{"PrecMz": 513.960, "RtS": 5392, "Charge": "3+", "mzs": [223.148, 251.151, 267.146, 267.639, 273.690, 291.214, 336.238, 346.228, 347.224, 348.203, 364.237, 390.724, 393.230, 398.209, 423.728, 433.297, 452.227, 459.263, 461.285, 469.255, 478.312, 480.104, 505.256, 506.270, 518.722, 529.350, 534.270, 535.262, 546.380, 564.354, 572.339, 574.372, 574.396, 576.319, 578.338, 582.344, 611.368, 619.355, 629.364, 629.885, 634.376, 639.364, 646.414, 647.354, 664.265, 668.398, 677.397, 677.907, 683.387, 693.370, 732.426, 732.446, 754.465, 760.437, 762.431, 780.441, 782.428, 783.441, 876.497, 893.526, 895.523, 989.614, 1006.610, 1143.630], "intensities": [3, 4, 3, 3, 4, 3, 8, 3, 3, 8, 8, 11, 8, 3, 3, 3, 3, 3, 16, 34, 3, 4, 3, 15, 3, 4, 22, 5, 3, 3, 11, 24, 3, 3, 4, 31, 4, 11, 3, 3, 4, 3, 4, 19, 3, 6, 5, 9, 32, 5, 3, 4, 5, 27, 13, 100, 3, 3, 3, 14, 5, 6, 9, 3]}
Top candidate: DAPLHLIPTLFFR, probability 50% or DAPLHIIPTLFFR, probability 50%
These differ only by I and L, which have the same mass.
Peaks accounted for under the best match: 780.441 (y6); 469.255 (y3); 683.387 (y5); 582.344 (y4); 760.437 (b7); 574.372 (int PLHLI); 534.270 (b5); 647.354 (b6); 461.285 (int PLHL); 506.270 (a5); 893.526 (y7); 762.431 (y6-H2O); 619.355 (a6); 390.724 (y6++); 572.339 (y9++); 1006.610 (y8); 348.203 (int PLH); 364.237 (int LHL); 668.398 (y11-H2O++); 677.397 (y11++); 251.151 (int LH); 732.446 (a7); 459.263 (int PTLF); 876.497 (y7-NH3); 452.227 (y3-NH3); 267.639 (b5++)

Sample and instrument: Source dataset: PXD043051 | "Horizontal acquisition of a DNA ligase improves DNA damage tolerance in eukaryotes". Material from Adineta vaga was analysed. The sample: material: whole animal soluble protein extract. Protein cleavage by trypsin. Spectra were acquired on timsTOF Pro.